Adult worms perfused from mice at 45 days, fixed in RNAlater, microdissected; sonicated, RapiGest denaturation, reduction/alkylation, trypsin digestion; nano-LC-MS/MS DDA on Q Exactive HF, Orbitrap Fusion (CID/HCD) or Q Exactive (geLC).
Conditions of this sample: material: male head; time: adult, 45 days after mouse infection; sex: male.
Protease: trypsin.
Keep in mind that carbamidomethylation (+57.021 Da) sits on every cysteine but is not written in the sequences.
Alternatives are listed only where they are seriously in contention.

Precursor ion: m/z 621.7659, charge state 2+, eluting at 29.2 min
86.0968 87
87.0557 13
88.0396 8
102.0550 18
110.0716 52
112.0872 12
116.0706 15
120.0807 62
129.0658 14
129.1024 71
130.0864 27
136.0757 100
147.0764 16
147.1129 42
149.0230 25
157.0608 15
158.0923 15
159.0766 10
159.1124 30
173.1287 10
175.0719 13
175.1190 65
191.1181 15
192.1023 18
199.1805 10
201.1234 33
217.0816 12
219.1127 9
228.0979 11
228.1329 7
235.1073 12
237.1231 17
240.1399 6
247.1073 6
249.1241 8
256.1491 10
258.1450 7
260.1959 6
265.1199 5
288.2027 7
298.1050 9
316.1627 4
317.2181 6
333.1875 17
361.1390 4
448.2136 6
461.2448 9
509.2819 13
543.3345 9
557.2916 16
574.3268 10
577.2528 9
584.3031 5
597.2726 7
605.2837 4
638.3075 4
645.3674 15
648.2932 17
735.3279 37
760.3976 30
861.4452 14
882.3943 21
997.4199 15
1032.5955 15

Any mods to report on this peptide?
Reportable modification: yes; deamidation on N4.

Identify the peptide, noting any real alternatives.
  SSAN[+0.9840]FSAEDASR 99%

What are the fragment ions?
- 88.0396: immonium D
- 102.0550: immonium E
- 112.0872: immonium R-NH3
- 120.0807: immonium F
- 147.0764: a(2)
- 157.0608: b(2)-H2O
- 158.0923: y(1)-NH3
- 175.0719: b(2)
- 175.1190: y(1)
- 228.0979: b(3)-H2O
- 316.1627: y(3)-NH3
- 333.1875: y(3)
- 361.1390: b(4)
- 448.2136: y(4)
- 577.2528: y(5)
- 648.2932: y(6)
- 735.3279: y(7)
- 882.3943: y(8)
- 997.4199: y(9)

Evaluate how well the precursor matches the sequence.
The error is +1.0 ppm, given a calculated m/z of 621.7653.